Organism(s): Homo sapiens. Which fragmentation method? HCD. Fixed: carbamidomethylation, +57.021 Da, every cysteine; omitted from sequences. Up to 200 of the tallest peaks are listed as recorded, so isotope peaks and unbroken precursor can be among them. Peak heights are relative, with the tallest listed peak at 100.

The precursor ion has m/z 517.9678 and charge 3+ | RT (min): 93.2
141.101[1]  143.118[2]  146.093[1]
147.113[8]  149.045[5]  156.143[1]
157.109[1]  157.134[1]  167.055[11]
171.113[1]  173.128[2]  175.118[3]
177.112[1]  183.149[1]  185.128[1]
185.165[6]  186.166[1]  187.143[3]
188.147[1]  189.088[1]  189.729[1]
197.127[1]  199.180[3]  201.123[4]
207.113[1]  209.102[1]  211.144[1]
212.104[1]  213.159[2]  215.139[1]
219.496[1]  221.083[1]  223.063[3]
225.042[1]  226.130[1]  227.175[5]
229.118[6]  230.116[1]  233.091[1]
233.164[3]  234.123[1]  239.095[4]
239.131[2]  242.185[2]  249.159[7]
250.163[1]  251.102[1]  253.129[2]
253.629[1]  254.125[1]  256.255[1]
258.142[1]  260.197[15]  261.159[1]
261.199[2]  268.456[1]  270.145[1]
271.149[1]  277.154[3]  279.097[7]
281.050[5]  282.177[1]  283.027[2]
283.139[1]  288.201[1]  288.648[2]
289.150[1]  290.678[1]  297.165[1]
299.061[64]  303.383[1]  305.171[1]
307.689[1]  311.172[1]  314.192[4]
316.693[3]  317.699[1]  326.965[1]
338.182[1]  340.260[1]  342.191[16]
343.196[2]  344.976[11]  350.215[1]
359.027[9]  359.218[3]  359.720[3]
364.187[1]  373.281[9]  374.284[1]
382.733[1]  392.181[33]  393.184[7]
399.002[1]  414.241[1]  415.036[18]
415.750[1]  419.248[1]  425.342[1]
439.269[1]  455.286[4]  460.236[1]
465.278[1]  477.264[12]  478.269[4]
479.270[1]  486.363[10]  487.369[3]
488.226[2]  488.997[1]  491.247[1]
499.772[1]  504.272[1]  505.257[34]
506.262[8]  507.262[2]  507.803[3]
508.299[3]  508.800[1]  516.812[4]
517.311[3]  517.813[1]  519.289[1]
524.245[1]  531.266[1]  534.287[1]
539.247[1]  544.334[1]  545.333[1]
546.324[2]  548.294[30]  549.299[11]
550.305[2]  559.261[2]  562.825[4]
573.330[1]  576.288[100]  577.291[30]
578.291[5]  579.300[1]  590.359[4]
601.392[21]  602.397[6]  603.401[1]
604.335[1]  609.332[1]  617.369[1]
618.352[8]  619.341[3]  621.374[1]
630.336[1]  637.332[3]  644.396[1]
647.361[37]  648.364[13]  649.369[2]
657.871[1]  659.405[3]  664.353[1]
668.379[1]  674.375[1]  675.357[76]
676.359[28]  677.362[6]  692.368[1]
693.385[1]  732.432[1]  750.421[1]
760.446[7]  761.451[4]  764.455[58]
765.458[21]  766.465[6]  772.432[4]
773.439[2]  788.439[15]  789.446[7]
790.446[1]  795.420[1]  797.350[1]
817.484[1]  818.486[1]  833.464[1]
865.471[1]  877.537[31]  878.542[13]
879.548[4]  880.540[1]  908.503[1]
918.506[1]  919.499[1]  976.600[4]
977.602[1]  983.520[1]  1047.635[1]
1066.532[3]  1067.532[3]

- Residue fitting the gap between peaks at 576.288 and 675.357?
  Delta = 99.069; match: valine (V) (residue mass 99.068).

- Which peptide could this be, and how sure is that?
  RNAYAVLYDIILK
How sure: 99%
Could also be: nothing close

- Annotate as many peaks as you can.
  147.113 = y1; 260.197 = y2; 373.281 = y3; 187.143 = y3(2+); 486.363 = y4; 601.392 = y5; 764.455 = y6; 382.733 = y6(2+); 877.537 = y7; 439.269 = y7(2+); 976.600 = y8; 1047.635 = y9; 271.149 = b2; 342.191 = b3; 505.257 = b4; 253.129 = b4(2+); 576.288 = b5; 288.648 = b5(2+); 675.357 = b6; 338.182 = b6(2+); 788.439 = b7; 1066.532 = b9; 242.185 = y2-H2O; 254.125 = b2-NH3; 488.226 = b4-NH3; 559.261 = b5-NH3; 314.192 = a3; 548.294 = a5; 647.361 = a6; 760.446 = a7; 143.118 = int AV-CO; 171.113 = int AV; 185.165 = int VL-CO; 199.180 = int II-CO; 201.123 = int DI-CO; 213.159 = int VL; 227.175 = int II; 229.118 = int DI; 249.159 = int LY-CO; 251.102 = int YD-CO; 277.154 = int LY; 279.097 = int YD; 340.260 = int IIL; 392.181 = int LYD; 455.286 = int DIIL; 491.247 = int VLYD; 186.166 = int VL-CO+i; 250.163 = int LY-CO+i; 253.629 = b4(2+)+i; 261.199 = y2+i; 289.150 = b5(2+)+i; 343.196 = b3+i; 374.284 = y3+i; 393.184 = int LYD+i; 487.369 = y4+i; 506.262 = b4+i; 507.262 = b4+2i; 549.299 = a5+i; 550.305 = a5+2i; 577.291 = b5+i; 578.291 = b5+2i; 579.300 = b5+3i; 602.397 = y5+i; 603.401 = y5+2i; 648.364 = a6+i; 649.369 = a6+2i; 676.359 = b6+i; 677.362 = b6+2i; 761.451 = a7+i; 765.458 = y6+i; 766.465 = y6+2i; 789.446 = b7+i; 790.446 = b7+2i; 878.542 = y7+i; 879.548 = y7+2i; 977.602 = y8+i; 1067.532 = b9+i

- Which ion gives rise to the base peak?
  Peak m/z 576.288 -> b5: the first 5 residues (RNAYA), charge 1+.

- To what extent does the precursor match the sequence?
  The m/z calculates to 517.9680, so the error is -0.3 ppm.